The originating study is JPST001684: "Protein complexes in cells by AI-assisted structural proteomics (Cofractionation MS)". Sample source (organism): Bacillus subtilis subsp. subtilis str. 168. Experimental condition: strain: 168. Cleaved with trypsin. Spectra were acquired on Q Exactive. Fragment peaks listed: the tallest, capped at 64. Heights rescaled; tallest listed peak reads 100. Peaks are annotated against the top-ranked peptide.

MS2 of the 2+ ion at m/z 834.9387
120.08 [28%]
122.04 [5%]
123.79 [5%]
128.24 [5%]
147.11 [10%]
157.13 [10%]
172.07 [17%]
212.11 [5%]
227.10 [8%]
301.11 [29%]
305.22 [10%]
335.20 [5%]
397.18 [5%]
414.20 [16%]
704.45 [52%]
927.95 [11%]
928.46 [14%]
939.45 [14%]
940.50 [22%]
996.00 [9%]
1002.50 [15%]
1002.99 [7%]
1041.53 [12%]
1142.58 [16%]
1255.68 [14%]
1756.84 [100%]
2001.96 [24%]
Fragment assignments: 120.08 (Imm-F), 147.11 (y1), 172.07 (b2), 301.11 (b3), 397.18 (b4-NH3), 414.20 (b4), 940.50 (y8), 1041.53 (y9), 1142.58 (y10), 1255.68 (y11)
Call: NGELLTTPAYLAFMK
Estimated confidence: 99%
Other possibilities: none in contention
Molecular formula: C77H121N17O22S | Intensity explained: 36% | Cleavages seen: 7 of 14 | Protein: 2-dehydropantoate 2-reductase (panE, O34661) | Residues: 197-211 | Taxon: Bacillus subtilis